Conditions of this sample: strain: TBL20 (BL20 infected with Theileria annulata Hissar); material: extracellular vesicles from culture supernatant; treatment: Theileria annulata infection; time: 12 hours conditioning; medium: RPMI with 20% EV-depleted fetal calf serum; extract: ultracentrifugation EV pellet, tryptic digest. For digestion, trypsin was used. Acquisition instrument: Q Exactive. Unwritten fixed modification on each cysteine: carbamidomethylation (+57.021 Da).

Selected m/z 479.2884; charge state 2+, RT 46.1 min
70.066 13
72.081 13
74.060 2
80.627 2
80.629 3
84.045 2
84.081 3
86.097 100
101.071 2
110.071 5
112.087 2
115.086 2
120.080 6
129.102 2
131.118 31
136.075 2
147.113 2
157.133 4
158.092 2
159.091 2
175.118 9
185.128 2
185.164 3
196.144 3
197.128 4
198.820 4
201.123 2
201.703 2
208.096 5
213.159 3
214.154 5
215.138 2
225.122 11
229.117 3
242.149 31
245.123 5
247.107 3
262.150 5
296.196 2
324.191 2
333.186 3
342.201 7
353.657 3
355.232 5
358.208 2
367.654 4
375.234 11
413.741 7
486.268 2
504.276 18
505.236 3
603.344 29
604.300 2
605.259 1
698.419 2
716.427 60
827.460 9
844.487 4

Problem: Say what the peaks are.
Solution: 175.118 (y1), 262.150 (y2), 375.234 (y3), 504.276 (y4), 603.344 (y5), 716.427 (y6), 844.487 (y7), 242.149 (b2), 355.232 (b3), 158.092 (y1-NH3), 245.123 (y2-NH3), 358.208 (y3-NH3), 486.268 (y4-H2O), 698.419 (y6-H2O), 827.460 (y7-NH3), 413.741 (y7-H2O^2), 225.122 (b2-NH3), 214.154 (a2), 185.164 (internal LV-CO), 201.123 (internal IS), 213.159 (internal LV), 229.117 (internal VE), 324.191 (internal LVE-H2O), 342.201 (internal LVE), 72.081 (imm(V)), 84.045 (imm(E-H2O)), 86.097 (imm(L/I)), 101.071 (imm(Q)), 112.087 (imm(R-NH3))

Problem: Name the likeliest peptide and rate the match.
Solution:
* LQLVEISR (0.99)

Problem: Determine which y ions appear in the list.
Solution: y1, y2, y3, y4, y5, y6 and y7.

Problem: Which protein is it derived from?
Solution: Alpha-2-HS-glycoprotein (AHSG, P12763), residues 180 to 187.

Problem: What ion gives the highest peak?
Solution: m/z 86.097, ion imm(L/I), the immonium ion of leucine or isoleucine.